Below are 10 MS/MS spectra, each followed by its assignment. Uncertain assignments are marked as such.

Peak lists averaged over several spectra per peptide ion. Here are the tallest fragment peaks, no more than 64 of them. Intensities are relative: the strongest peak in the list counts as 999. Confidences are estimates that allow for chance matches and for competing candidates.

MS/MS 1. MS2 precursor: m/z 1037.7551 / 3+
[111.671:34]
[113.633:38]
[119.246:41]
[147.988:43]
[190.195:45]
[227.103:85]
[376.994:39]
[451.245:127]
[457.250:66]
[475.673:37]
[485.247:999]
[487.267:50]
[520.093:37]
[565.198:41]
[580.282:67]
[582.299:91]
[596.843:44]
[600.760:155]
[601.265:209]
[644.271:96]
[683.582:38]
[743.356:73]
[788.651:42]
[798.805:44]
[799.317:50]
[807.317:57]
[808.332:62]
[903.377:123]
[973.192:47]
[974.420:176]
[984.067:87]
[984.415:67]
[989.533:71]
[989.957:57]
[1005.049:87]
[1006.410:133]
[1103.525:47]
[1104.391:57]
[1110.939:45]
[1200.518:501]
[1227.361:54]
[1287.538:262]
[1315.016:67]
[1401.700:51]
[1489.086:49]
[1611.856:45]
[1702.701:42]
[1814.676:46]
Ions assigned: int. PE = 227.103; y2+ = 451.245; a4+ = 457.250; b4+ = 485.247; y3+ = 580.282; b5+ = 582.299; y8++ = 600.760; y8++ 13C = 601.265; y9++ = 644.271; y4+ = 743.356; y5+ = 903.377; y6+ = 974.420; y8+ = 1200.518; y9+ = 1287.538
Hits: {"(itraq4)-GGPEPPAS(ph)SEM(ox)DDNSLSPEAC(cam)YEC(cam)K(itraq4)": "toss-up, 45%", "(itraq4)-GGPEPPASS(ph)EM(ox)DDNSLSPEAC(cam)YEC(cam)K(itraq4)": "long shot, 30%", "(itraq4)-GGPEPPASSEM(ox)DDNS(ph)LSPEAC(cam)YEC(cam)K(itraq4)": "long shot, 10%"}
Localization is not certain.

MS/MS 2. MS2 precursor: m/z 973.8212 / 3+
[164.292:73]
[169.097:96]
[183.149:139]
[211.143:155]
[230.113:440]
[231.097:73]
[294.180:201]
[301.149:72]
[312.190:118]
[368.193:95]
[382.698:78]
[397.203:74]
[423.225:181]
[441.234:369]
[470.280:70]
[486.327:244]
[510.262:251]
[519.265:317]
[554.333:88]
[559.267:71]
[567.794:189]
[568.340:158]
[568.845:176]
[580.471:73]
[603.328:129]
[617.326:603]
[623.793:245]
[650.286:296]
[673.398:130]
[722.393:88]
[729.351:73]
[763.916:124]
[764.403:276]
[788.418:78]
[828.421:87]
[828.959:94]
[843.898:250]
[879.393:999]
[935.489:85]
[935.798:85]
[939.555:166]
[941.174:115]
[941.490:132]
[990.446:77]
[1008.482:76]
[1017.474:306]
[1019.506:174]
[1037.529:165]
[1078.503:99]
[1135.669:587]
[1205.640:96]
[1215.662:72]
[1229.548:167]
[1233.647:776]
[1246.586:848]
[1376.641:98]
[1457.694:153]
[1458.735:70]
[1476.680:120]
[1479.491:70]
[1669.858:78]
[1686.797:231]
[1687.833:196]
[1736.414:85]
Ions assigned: int. AP = 169.097; int. PL-CO = 183.149; int. PL = 211.143; y2+ = 230.113; int. TE = 231.097; int. PVP = 294.180; y3+ = 301.149; int. PLT = 312.190; int. PAAQ = 368.193; b4-H2O++ = 382.698; int. PLTE = 441.234; b7-H3PO4++ = 470.280; b2-H3PO4+ = 486.327; b7-H2O++ = 510.262; b7++ = 519.265; b8++ = 567.794; b9-H3PO4++ = 568.340; b9-H3PO4++ 13C = 568.845; b9++ = 617.326; y13++ = 623.793; b11-H3PO4++ = 673.398; b11++ = 722.393; b12-H2O++ = 763.916; b4-H2O+ = 764.403; b13-H2O++ = 828.421; y17++ = 843.898; y9+ = 879.393; b7-H3PO4+ = 939.555; p-H3PO4+++ = 941.174; b7-H2O+ = 1019.506; b7+ = 1037.529; y11+ = 1078.503; b9-H3PO4+ = 1135.669; a9+ = 1205.640; y13-NH3+ = 1229.548; b9+ = 1233.647; y13+ = 1246.586; y15+ = 1476.680; y17+ = 1686.797
Hits: {"(itraq4)-K(itraq4)S(ph)PTPSAPVPLTEPAAQPGEGHTAPN": "likely, 80%", "(itraq4)-K(itraq4)SPT(ph)PSAPVPLTEPAAQPGEGHTAPN": "long shot, 10%"}
Localization is not certain.

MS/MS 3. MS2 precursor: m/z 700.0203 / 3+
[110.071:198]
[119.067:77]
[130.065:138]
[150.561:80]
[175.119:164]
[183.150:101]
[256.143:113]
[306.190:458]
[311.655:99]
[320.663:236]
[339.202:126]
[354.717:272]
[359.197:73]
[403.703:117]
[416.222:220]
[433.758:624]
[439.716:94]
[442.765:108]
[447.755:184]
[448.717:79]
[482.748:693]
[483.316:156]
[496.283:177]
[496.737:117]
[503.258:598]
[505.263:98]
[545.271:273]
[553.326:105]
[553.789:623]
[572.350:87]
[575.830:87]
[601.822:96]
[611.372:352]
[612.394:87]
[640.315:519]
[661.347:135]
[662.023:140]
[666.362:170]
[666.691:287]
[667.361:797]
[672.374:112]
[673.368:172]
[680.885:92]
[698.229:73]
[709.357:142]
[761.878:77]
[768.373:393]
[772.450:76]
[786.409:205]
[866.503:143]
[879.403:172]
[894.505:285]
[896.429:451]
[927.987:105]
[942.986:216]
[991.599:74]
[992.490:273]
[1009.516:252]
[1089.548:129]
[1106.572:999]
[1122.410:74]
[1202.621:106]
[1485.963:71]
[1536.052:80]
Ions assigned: H immonium = 110.071; y1+ = 175.119; b4-H3PO4++ = 306.190; y6-H2O++ = 311.655; y6++ = 320.663; int. PLQ = 339.202; b5-H3PO4++ = 354.717; y3+ = 359.197; b5++ = 403.703; y4+ = 416.222; y8-H2O++ = 439.716; b6-H3PO4++ = 447.755; y8++ = 448.717; b3-H3PO4+ = 483.316; b7-H3PO4++ = 496.283; b6++ = 496.737; y5+ = 503.258; y9++ = 505.263; b7++ = 545.271; y10++ = 553.789; b8++ = 601.822; b4-H3PO4+ = 611.372; y6+ = 640.315; p-H3PO4+++ = 667.361; b10-H3PO4++ = 680.885; b4+ = 709.357; y7+ = 768.373; y8-NH3+ = 879.403; b6-H3PO4+ = 894.505; y8+ = 896.429; b6+ = 992.490; y9+ = 1009.516; b7+ = 1089.548; y10+ = 1106.572; b8+ = 1202.621
Hits: {"(itraq4)-RLS(ph)QPWPLQQHSGPSR": "near certain, 99%"}

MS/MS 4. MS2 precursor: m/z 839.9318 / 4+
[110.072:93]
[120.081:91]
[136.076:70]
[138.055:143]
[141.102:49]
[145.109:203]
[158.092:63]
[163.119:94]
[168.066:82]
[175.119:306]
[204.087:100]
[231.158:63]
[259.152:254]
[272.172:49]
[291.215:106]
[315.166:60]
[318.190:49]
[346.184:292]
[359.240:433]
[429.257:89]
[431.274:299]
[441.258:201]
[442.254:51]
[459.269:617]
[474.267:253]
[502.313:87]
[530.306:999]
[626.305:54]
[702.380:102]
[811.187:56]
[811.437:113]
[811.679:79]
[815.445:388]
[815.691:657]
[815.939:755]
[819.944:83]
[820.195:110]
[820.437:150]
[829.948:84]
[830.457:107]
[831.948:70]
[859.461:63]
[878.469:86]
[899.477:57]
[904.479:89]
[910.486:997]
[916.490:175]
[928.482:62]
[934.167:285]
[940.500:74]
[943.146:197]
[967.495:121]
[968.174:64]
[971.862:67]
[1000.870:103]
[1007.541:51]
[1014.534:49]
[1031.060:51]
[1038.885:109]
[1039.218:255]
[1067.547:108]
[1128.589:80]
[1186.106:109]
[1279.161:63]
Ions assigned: Y immonium = 136.076; cleaved tag = 145.109; y1-NH3+ = 158.092; y1+ = 175.119; a1+ = 231.158; b1+ = 259.152; a2+ = 318.190; b2+ = 346.184; y3+ = 359.240; a3+ = 431.274; b3-H2O+ = 441.258; b3-H2O+ 13C = 442.254; b3+ = 459.269; y4+ = 474.267; a4+ = 502.313; b4+ = 530.306; y6+ = 702.380; p-H3PO4++++ = 815.445; p-H3PO4++++ 13C = 815.691; p-H3PO4++++ 13C2 = 815.939; b8-H2O+ = 820.437; y16-H3PO4++ = 829.948; y16-H3PO4++ 13C = 830.457; y26+++ = 943.146; y10-H3PO4+ = 1067.547
Hits: {"(itraq4)-NSLAPGGPAC(cam)LYVRPAAPVRPAQS(ph)LDDLAR": "very likely, 90%"}

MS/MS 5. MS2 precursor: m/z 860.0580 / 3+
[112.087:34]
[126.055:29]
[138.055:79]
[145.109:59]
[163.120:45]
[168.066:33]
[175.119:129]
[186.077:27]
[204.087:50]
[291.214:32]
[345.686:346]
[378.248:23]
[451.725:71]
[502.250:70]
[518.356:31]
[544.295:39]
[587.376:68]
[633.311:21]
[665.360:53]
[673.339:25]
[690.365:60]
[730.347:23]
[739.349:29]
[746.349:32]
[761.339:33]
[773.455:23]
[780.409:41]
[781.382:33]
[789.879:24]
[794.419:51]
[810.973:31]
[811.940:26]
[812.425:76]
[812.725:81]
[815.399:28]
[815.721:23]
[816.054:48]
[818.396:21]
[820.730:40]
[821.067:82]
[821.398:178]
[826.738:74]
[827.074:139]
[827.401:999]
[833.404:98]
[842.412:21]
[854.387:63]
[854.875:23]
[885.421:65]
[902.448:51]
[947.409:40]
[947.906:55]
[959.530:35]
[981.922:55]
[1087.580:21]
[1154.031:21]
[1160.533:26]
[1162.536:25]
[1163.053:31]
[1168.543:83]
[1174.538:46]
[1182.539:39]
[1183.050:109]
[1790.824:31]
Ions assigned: R-NH3 immonium = 112.087; cleaved tag = 145.109; y1+ = 175.119; y6++ = 345.686; y8++ = 451.725; y9++ = 502.250; b2+ = 518.356; b7-H3PO4++ = 544.295; b3-H3PO4+ = 587.376; y6-NH3+ = 673.339; y6+ = 690.365; b10-H3PO4++ = 739.349; y13++ = 761.339; b4-H3PO4+ = 773.455; b11-H3PO4++ = 789.879; p-H3PO4+++ = 827.401; y8-NH3+ = 885.421; y8+ = 902.448; y16++ = 947.409; y16++ 13C = 947.906; y17-H3PO4++ = 981.922; b7-H3PO4+ = 1087.580; b13-H3PO4+ = 1790.824
Hits: {"(itraq4)-TK(itraq4)S(ph)WGEQC(cam)TETPDTNSGRR": "very likely, 95%"}

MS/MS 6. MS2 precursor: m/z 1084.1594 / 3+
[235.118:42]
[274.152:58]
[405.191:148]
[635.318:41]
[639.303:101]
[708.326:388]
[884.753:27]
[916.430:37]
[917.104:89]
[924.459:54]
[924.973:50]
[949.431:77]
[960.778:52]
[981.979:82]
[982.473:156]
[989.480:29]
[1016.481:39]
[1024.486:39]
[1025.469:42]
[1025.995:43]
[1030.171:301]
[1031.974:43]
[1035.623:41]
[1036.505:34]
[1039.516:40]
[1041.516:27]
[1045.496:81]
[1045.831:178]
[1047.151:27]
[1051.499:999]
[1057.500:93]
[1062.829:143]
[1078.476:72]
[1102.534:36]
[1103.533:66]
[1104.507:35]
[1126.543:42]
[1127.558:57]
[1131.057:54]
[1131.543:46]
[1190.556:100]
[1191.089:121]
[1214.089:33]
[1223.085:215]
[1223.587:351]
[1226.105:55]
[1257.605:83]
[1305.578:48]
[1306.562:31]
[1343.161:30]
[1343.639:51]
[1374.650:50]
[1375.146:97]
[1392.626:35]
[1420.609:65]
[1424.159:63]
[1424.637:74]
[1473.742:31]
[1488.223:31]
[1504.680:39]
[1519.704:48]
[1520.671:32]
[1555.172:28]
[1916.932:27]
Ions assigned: int. PH = 235.118; b1+ = 274.152; b2+ = 405.191; y5+ = 635.318; b4+ = 639.303; b5-H3PO4+ = 708.326; b15-H3PO4++ = 924.459; b15-H3PO4++ 13C = 924.973; b8-H3PO4+ = 949.431; b16-H3PO4++ = 981.979; b16-H3PO4++ 13C = 982.473; y17++ = 989.480; b17-H3PO4++ = 1025.469; y10-CH4SO+ = 1039.516; y18-NH3++ = 1045.496; p-H3PO4+++ = 1051.499; p-CH4SO+++ = 1062.829; p-NH3+++ = 1078.476; y19++ = 1102.534; y10+ = 1103.533; y11-CH4SO+ = 1126.543; y11-CH4SO+ 13C = 1127.558; y20++ = 1131.057; y20++ 13C = 1131.543; y11+ = 1190.556; y22-CH4SO++ = 1191.089; y22-H2O++ = 1214.089; y22++ = 1223.085; y22++ 13C = 1223.587; y23-H3PO4++ = 1257.605; y12+ = 1305.578; y23++ = 1306.562; y25-H3PO4++ = 1374.650; y24++ = 1375.146; y13+ = 1420.609
Hits: {"(itraq4)-EMPHS(ph)PSGPESVVK(itraq4)DDSPAANDLEM(ox)AR": "very likely, 95%"}

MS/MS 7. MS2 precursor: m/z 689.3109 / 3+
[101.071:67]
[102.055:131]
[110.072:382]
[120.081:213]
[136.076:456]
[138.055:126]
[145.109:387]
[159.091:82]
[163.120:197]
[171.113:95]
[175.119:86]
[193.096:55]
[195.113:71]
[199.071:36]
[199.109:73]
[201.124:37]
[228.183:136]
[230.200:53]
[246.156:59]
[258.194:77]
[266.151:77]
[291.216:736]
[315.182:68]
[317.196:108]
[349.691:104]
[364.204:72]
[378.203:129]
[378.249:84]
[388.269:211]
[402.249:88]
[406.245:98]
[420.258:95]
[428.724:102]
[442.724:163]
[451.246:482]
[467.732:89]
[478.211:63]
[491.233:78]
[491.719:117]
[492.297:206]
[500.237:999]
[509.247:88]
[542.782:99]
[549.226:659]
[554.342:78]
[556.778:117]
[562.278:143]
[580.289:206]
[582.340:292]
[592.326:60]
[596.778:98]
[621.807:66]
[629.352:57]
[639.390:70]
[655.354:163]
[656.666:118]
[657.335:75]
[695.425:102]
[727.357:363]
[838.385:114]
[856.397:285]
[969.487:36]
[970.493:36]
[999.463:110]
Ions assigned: E immonium = 102.055; H immonium = 110.072; F immonium = 120.081; Y immonium = 136.076; cleaved tag = 145.109; a1+ = 230.200; b1+ = 258.194; y1+ = 291.216; b4++ = 315.182; b5-H3PO4++ = 349.691; b6-H3PO4++ = 378.203; b7-H3PO4++ = 442.724; y2+ = 451.246; b7++ = 491.719; b3+ = 492.297; b8-H3PO4++ = 500.237; b8++ = 549.226; b9-H3PO4++ = 556.778; y3-H2O+ = 562.278; y3+ = 580.289; b4+ = 629.352; y4+ = 727.357; y5-H2O+ = 838.385; y5+ = 856.397; y6+ = 969.487; y6+ 13C = 970.493; b8-H3PO4+ = 999.463
Hits: {"(itraq4)-IYAHS(ph)GEDIEFEC(cam)K(itraq4)": "near certain, 99%"}

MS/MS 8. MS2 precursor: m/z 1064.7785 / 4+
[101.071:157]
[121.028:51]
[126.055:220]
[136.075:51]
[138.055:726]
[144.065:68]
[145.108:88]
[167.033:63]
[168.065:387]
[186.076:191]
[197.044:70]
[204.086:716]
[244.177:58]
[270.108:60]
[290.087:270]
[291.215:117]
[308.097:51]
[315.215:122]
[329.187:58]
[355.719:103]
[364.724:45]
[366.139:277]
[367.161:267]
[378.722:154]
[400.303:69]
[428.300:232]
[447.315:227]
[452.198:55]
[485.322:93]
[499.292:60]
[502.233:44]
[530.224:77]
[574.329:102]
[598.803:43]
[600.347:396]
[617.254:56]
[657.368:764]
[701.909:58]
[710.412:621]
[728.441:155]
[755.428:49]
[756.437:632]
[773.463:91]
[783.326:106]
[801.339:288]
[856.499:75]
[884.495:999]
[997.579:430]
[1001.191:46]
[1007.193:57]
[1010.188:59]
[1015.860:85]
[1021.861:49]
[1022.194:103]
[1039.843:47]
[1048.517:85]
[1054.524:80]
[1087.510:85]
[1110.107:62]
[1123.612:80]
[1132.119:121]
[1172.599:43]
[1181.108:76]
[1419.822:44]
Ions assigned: Q immonium = 101.071; Y immonium = 136.075; cleaved tag = 145.108; b1+ = 244.177; int. PGD = 270.108; y1+ = 291.215; b2+ = 315.215; int. GGTL = 329.187; int. PPGD = 367.161; a3+ = 400.303; b3+ = 428.300; y2+ = 447.315; b4+ = 485.322; int. PPGDY = 530.224; b5+ = 600.347; int. PPGDYS = 617.254; b6+ = 657.368; y11++ = 710.412; a7+ = 728.441; b7+ = 756.437; a8+ = 856.499; b8+ = 884.495; b9+ = 997.579; y20-H3PO4++ = 1132.119; y20-NH3++ = 1172.599; y20++ = 1181.108; y11+ = 1419.822
Hits: {"(itraq4)-VALGDGVQLPPGDYSTT(ph)PGGTLFSTT(ph)PGGTRIIYDRK(itraq4)": "long shot, 25%", "(itraq4)-VALGDGVQLPPGDYSTT(ph)PGGTLFS(ph)TTPGGTRIIYDRK(itraq4)": "long shot, 15%", "(itraq4)-VALGDGVQLPPGDYS(ph)TTPGGTLFSTT(ph)PGGTRIIYDRK(itraq4)": "long shot, 10%", "(itraq4)-VALGDGVQLPPGDYSTT(ph)PGGT(ph)LFSTTPGGTRIIYDRK(itraq4)": "long shot, 10%"}
Localization is not certain.

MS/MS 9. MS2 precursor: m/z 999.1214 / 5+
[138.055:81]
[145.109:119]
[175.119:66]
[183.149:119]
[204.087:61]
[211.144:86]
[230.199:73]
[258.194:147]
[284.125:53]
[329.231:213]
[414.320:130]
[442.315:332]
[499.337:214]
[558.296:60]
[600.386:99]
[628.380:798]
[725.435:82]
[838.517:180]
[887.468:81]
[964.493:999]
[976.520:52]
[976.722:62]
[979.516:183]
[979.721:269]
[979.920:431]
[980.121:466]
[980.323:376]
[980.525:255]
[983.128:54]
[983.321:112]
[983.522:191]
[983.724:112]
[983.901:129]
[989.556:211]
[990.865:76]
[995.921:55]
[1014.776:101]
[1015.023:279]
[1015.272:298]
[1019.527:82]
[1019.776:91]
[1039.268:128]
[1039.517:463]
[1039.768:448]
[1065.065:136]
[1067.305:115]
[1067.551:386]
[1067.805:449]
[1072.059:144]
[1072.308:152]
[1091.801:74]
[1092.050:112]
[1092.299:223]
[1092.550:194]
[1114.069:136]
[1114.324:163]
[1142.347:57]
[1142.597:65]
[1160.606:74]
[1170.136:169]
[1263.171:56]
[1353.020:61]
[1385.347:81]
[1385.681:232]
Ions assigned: cleaved tag = 145.109; y1+ = 175.119; a1+ = 230.199; b1+ = 258.194; int. GEP = 284.125; b2+ = 329.231; a3+ = 414.320; b3+ = 442.315; b4+ = 499.337; y5+ = 558.296; a5+ = 600.386; b5+ = 628.380; b6+ = 725.435; b7+ = 838.517; y18++ = 964.493; y38+++ = 1353.020
Hits: {"(itraq4)-LALGEPLPYGAAPIGIPRPPPPRPGMHS(ph)PPPRPAPSPGTWESQPAR": "toss-up, 40%", "(itraq4)-LALGEPLPY(ph)GAAPIGIPRPPPPRPGMHSPPPRPAPSPGTWESQPAR": "long shot, 35%", "(itraq4)-LALGEPLPYGAAPIGIPRPPPPRPGMHSPPPRPAPS(ph)PGTWESQPAR": "long shot, 10%"}
Localization is not certain.

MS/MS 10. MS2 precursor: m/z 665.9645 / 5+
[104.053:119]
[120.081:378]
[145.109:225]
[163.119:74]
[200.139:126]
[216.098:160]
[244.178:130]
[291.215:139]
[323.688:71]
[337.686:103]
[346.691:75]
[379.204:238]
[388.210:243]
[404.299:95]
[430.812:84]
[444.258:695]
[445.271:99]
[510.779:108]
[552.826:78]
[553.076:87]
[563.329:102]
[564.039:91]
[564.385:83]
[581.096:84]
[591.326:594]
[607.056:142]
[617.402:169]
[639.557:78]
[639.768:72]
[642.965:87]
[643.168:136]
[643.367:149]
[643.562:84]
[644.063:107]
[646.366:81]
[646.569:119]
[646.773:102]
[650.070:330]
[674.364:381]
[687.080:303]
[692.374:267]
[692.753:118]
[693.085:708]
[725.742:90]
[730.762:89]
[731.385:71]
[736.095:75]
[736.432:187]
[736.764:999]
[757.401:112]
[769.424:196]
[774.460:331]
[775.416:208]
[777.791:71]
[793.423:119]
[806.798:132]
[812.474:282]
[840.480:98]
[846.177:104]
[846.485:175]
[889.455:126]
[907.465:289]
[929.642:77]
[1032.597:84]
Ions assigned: M immonium = 104.053; F immonium = 120.081; cleaved tag = 145.109; b1+ = 244.178; y1+ = 291.215; y2+ = 404.299; y5++ = 430.812; b3+ = 444.258; a4+ = 563.329; b4+ = 591.326; p-H3PO4^5 = 646.366; p-H3PO4^5 13C = 646.569; p-H3PO4^5 13C2 = 646.773; b5-H2O+ = 674.364; b5+ = 692.374; y13+++ = 725.742; y14+++ = 769.424; b6-H2O+ = 775.416; b6+ = 793.423; b7-H2O+ = 889.455; b7+ = 907.465; y6-H3PO4+ = 929.642
Hits: {"(itraq4)-VAEFTTNLMEEEEK(itraq4)SK(itraq4)S(ph)LAK(itraq4)LK(itraq4)": "likely, 70%", "(itraq4)-VAEFTTNLMEEEEK(itraq4)S(ph)K(itraq4)SLAK(itraq4)LK(itraq4)": "long shot, 30%"}
Localization is not certain.

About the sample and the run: This one is from Mus musculus. The peptide ions were fragmented by HCD.